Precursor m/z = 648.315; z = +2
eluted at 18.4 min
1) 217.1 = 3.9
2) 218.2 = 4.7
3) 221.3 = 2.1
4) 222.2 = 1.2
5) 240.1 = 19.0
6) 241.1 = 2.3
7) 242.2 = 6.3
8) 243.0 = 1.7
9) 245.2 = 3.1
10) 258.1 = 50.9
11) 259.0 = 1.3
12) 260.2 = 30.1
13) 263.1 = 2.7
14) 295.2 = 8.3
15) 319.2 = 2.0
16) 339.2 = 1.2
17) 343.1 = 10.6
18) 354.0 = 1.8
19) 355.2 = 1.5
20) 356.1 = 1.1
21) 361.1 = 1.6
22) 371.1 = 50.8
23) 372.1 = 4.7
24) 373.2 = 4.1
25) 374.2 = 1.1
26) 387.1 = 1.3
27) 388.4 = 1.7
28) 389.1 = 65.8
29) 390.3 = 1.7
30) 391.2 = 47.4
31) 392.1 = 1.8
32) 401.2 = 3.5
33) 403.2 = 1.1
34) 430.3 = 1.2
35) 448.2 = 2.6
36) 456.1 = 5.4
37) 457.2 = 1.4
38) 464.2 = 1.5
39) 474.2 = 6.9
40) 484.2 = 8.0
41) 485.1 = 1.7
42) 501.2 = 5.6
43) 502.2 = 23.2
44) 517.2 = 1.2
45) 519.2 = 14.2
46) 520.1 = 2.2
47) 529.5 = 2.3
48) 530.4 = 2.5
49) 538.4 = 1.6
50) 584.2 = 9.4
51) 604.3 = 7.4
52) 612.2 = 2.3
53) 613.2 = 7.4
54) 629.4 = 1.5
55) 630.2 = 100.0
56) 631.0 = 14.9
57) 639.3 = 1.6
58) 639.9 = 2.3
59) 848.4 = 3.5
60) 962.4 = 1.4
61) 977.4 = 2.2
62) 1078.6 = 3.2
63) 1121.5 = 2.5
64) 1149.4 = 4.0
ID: GYLNREDETAK (confidence 90%)
Molecular formula: C54H86N16O21
Cleavages seen: 5 of 10
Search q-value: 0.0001
Observed mass: 1294.615 Da
Residues whose order the peaks leave open: G1-Y2, L3-R5, E6-E8
Fragment assignments:
- b5, 604.3
- y2, 218.2
- b10, 1149.4
- b9, 1078.6
- a10, 1121.5
- b8, 977.4
- b2, 221.3
- y3, 319.2

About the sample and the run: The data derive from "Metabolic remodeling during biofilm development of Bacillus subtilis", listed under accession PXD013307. Organism(s): Bacillus subtilis subsp. subtilis NCIB 3610 = ATCC 6051 = DSM 10. Sample details: strain: NCIB 3610; material: pellicle biofilm cells; time: 32 h. Enzyme used for proteolysis: trypsin. The data were collected using HCD fragmentation. MS2 resolution: low (0.5 m/z tolerance).